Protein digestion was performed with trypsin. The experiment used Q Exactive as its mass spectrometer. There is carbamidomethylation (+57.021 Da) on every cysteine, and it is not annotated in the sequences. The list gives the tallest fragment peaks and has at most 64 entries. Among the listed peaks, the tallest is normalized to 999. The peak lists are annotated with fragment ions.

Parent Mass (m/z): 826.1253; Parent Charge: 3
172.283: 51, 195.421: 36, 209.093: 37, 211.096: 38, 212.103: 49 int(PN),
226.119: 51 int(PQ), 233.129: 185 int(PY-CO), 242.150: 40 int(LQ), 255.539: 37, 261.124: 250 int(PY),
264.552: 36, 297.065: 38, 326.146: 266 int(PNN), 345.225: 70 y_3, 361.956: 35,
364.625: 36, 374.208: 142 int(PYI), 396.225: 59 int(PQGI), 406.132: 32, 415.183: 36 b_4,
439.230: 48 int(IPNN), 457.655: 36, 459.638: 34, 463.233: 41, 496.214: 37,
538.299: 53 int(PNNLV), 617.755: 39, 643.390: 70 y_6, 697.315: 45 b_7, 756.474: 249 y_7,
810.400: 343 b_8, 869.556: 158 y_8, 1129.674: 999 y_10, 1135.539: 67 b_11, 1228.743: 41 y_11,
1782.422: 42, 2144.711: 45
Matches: {"IGEDPQGIPNNLVPYILQVAIGR": "90%"}
Modifications: none | Formula: C112H182N30O33 | Calculated mass: 2475.3486 Da | Mass error: +2.2 ppm | Bond coverage: 10 of 22 | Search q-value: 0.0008